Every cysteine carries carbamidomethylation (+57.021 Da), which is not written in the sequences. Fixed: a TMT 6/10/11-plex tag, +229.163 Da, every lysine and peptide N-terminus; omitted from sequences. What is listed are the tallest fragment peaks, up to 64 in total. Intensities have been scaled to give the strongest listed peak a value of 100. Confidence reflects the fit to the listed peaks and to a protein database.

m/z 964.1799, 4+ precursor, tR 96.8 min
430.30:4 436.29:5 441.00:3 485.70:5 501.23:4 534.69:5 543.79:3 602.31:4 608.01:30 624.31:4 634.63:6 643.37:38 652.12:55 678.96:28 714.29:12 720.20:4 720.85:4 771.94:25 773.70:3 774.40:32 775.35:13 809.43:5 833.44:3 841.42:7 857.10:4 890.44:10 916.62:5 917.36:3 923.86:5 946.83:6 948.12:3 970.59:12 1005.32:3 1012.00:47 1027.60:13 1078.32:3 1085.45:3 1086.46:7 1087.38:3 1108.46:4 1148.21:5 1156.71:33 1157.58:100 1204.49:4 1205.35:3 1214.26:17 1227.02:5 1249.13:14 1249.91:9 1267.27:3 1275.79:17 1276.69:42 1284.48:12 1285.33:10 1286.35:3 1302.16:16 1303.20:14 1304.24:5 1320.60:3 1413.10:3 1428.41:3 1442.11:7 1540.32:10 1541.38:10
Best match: TVATGDPVDEAAALPGHPQDTYDPEADHECCER via the M+1 peak, high, 85%
Monoisotopic mass: 3851.6842 Da
Share of listed intensity explained: 25%
Bonds covered: 11 of 32
From protein: Potassium voltage-gated channel subfamily A member 2 (Kcna2, P63141)
Position in protein: 2-34
Protein's organism: Mus musculus
Order not fixed by the main ion series: T1-A3, T4-D6, P7-V8, A13-L14, G16-D20, T21-D23, P24-R33
Interpreted peaks: 501.23 [b3], 714.29 [b13++ or y17-H2O+++], 774.40 [b6], 775.35 [b6 isotope], 1085.45 [b9], 1086.46 [b20++], 1108.46 [y18++], 1156.71 [y19++], 1214.26 [b10], 1249.13 [y21++], 1284.48 [y22++], 1302.16 [y10], 1303.20 [y10 isotope], 1442.11 [y25++], 1540.32 [y27++ or b14]

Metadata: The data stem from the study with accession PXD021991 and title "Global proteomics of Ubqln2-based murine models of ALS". The study's record names Homo sapiens and Mus musculus. Sample conditions: material: hippocampus; tmt channels: Ubqln2 knockout and wild type littermates mixed; method: TMT10-plex SPS-MS3, Orbitrap Fusion; fraction: 4. The digestion used trypsin. Fragmentation mode: CID. Fragment m/z values are accurate only to about 0.5.